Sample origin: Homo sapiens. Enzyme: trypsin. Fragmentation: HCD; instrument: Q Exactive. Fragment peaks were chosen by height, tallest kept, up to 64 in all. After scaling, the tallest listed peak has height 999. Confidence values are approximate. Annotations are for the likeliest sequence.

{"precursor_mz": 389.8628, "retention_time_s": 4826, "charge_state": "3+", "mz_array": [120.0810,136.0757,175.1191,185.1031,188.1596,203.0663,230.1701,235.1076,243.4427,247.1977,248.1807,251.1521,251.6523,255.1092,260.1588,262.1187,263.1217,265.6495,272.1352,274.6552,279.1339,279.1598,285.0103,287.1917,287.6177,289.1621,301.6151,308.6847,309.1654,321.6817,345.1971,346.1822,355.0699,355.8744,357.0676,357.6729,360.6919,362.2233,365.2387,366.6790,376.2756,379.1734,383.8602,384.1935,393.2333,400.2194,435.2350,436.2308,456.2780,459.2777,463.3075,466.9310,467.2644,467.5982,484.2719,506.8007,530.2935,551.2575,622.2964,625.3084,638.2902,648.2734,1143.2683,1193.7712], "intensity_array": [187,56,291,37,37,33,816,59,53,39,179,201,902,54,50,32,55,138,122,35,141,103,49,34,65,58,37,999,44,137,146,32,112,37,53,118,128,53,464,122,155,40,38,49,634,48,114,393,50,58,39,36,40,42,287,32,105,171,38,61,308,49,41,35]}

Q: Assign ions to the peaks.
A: {"y1": 175.12, "y2": 289.16, "y3": 436.23, "y4": 551.26, "y5": 638.29, "b1": 393.23, "b2": 530.29, "b2++": 265.65, "b3++": 309.17, "b4++": 366.68, "y2-NH3": 272.14, "y6-H2O++": 379.17, "b4-H2O++": 357.67, "a1": 365.24, "precursor-H2O+++": 383.86, "F immonium": 120.08, "Y immonium": 136.08, "whole tag": 230.17, "precursor-H2O+++ iso1": 384.19}

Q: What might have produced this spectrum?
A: [TMT6plex]-YHSDFNR
Confidence: 99%

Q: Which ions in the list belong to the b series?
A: b1, b2, b3 and b4.